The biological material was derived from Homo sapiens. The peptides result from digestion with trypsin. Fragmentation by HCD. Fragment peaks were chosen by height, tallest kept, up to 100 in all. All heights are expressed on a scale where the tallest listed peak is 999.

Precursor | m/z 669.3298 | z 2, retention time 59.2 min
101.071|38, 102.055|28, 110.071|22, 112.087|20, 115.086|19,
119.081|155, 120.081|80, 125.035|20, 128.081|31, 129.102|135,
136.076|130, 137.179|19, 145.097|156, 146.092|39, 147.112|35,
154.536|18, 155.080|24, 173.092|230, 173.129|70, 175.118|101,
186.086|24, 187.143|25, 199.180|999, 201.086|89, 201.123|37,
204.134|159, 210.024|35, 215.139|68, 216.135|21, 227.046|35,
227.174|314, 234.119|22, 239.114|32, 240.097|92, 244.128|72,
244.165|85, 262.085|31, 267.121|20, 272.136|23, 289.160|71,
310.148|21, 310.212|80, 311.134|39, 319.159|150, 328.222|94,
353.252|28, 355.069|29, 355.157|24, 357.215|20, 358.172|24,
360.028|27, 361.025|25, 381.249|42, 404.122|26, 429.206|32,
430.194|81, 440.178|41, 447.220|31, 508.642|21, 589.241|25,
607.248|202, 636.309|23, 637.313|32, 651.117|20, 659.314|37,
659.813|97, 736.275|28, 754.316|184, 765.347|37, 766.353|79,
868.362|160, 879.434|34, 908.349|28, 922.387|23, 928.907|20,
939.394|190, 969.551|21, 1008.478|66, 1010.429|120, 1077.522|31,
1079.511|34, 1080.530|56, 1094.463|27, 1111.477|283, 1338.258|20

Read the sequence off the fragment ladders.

The uncharged mass of the precursor at m/z 669.3298 (2+) is 1336.645 Da.

y series, C-terminal residue first, counted from water plus a proton (19.018):
y1 147.112: +128.094 = K
y2 204.134: +57.022 = G
y3 319.159: +115.025 = a gap consistent with D
y4 447.220: +128.061 = Q
y5 607.248: +160.028 = C(+57.02)
y6 754.316: +147.068 = F
y7 868.362: +114.046 = N
y8 939.394: +71.032 = A
y9 1010.429: +71.035 = A
y10 1111.477: +101.048 = T
Taking the last y ion from MH+ leaves 226.18 = a gap consistent with L/I + L/I

b ladder, read from the N-terminal end, beginning with a proton (1.007):
b2 227.174: +226.167 = a gap consistent with L/I + L/I
b3 328.222: +101.048 = T

Putting the steps together: [226.167 Da]TAANFC[Carbamidomethyl]Q[115.025 Da]GK. This is not a full sequence.

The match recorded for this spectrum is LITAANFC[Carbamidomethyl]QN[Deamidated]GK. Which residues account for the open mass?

226.167 = LI (calculated 226.168)
115.025 = N[Deamidated] (calculated 115.027)
The peptide's calculated mass is 1336.645 Da.

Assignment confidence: near certain, 99%
Matched peaks: [(101.071, "immonium Q"), (120.081, "immonium F"), (129.102, "y1-18"), (145.097, "internal-TA-28"), (147.112, "y1"), (155.080, "internal-TA-18"), (173.092, "internal-TA"), (186.086, "internal-AN"), (187.143, "internal-IT-28"), (199.180, "a2"), (204.134, "y2"), (215.139, "internal-IT"), (227.174, "b2"), (244.128, "internal-TAA"), (310.212, "b3-18"), (319.159, "y3"), (328.222, "b3"), (357.215, "internal-ITAA"), (358.172, "internal-TAAN"), (381.249, "b4-18"), (404.122, "internal-C[Carbamidomethyl]QN[Deamidated]"), (429.206, "y4-18"), (430.194, "y4-17"), (447.220, "y4"), (607.248, "y5"), (754.316, "y6"), (868.362, "y7"), (939.394, "y8"), (1010.429, "y9"), (1094.463, "y10-17"), (1111.477, "y10")]